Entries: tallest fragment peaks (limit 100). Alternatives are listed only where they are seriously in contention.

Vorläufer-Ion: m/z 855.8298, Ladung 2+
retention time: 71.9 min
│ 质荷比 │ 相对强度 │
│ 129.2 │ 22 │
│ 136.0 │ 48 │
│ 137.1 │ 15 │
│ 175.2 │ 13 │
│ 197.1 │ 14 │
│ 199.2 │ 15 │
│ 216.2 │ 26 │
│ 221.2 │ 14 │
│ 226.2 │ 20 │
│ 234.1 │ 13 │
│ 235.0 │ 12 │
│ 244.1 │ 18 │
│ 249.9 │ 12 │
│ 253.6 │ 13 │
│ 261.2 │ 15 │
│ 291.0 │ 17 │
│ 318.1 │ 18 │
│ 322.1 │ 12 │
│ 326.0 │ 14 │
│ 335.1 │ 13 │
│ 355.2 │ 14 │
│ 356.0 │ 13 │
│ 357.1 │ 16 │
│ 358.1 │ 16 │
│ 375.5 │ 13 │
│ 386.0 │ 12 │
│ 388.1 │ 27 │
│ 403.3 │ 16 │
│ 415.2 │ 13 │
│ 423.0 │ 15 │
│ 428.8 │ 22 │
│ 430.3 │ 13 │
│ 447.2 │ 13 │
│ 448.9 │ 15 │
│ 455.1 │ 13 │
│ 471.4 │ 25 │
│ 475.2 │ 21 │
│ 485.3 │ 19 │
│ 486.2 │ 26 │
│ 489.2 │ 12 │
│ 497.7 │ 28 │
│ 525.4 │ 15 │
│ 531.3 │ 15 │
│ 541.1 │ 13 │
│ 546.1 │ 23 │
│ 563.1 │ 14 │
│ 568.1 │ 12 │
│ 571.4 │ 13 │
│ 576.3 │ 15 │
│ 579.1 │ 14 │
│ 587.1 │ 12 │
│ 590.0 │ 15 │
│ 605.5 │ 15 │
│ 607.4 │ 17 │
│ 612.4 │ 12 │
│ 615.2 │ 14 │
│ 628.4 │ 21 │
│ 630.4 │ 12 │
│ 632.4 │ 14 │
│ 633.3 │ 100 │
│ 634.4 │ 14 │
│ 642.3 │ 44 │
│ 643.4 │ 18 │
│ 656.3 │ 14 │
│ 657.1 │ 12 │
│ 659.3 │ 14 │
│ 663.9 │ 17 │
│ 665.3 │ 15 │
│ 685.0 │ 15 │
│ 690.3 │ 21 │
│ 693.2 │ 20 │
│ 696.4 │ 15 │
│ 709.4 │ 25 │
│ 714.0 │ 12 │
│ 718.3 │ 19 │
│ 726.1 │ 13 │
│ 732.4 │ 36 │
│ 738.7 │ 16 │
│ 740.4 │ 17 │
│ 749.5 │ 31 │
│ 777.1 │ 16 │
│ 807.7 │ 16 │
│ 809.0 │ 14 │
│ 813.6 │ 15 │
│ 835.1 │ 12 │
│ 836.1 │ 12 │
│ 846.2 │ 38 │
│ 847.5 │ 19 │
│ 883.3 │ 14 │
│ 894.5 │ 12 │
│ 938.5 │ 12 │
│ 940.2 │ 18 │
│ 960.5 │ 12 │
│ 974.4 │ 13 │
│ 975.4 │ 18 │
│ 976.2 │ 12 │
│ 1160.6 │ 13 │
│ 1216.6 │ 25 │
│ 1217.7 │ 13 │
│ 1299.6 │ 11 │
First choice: TNT[Phospho]GS[Phospho]DENVSASGGVR, 0.55; or T[Phospho]NTGS[Phospho]DENVSASGGVR, 0.35; or T[Phospho]NT[Phospho]GSDENVSASGGVR, 0.10
The site of the modification is ambiguous.
Observed mass: 1709.645 Da
Peak annotations (top candidate):
175.2,y1
216.2,b2
388.1,y4
475.2,y5
546.1,y6
633.3,y7
634.4,y7 isotope
732.4,y8
975.4,y10
1216.6,y13-H3PO4
1217.7,y13-H3PO4 isotope

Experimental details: Sample from Saccharomyces cerevisiae. The proteins were cleaved with trypsin. The peptides were measured on Orbitrap Fusion Lumos. Expect fragment mass errors of up to 0.5 m/z.